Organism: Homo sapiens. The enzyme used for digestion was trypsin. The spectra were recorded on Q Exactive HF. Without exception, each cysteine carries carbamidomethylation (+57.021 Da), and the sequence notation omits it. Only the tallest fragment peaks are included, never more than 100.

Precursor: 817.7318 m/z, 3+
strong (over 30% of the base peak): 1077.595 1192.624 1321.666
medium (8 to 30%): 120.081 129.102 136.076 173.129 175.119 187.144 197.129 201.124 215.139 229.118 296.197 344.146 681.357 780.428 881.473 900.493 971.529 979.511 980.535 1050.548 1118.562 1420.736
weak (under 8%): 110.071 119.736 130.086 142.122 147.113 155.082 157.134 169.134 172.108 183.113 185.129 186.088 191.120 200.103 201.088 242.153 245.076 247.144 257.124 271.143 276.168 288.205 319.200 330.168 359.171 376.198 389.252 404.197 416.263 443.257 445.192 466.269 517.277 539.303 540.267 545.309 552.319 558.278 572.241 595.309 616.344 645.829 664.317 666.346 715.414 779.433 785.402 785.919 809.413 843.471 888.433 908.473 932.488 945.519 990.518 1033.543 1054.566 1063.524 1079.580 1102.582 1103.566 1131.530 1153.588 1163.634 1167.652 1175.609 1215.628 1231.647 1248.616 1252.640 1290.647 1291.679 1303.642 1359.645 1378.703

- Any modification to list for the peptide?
  Yes, report oxidation on M6.

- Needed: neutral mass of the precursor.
  The neutral mass is 2450.174 Da, from (m/z − 1.00728) × 3.

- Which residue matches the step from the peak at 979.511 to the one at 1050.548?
  The step is 71.037; alanine (A) has residue mass 71.037 and matches it.

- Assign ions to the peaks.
  Imm-F 120.08, y1-H2O 129.10, y1-NH3 130.09, y1 147.11, a2 172.11, b2 200.10, y2-NH3 201.12, b3 271.14, y3 319.20, y4 466.27, b10-NH3^2+ 572.24, y5 595.31, y6 666.35, y7 779.43, y8 908.47, y9 979.51, y10 1050.55, y11 1163.63, y12 1291.68, y13 1420.74

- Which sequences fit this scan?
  {"QAADQM[Oxidation]KNQEQLAAELAEFTAK": "99%"}